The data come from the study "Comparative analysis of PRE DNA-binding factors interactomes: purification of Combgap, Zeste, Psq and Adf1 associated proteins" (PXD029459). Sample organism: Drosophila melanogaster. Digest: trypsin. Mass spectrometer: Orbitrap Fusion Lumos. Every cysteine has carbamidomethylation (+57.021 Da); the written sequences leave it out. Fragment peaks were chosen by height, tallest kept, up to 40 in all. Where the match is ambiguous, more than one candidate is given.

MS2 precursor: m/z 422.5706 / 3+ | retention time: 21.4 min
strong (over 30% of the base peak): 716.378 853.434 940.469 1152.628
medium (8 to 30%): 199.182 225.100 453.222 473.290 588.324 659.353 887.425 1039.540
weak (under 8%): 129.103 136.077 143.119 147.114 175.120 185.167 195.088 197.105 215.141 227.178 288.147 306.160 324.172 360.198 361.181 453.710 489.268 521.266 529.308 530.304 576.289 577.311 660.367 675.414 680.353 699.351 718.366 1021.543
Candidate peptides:
1. ILVSHGADINAR: very strong
Mods: none
Chemical formula: C54H92N18O17
Theoretical neutral mass: 1264.6888 Da
Error: +0.9 ppm
Explained intensity: 82%
Cleavages seen: 10 of 11
Measured neutral mass: 1264.690 Da
Order not fixed by the main ion series: N10-A11
Fragment assignments:
y(1)	175.12
y(3)	360.20
y(4)	473.29
y(5)	588.32
y(6)	659.35
y(7)	716.38
y(8)	853.43
y(9)	940.47
y(10)	1039.54
y(11)	1152.63
b(2)	227.18
y(7)-NH3	699.35
y(10)-H2O	1021.54
a(2)	199.18
internal-HG	195.09
internal-SH-CO	197.11
internal-SH	225.10
internal-VSH-H2O	306.16
internal-VSH	324.17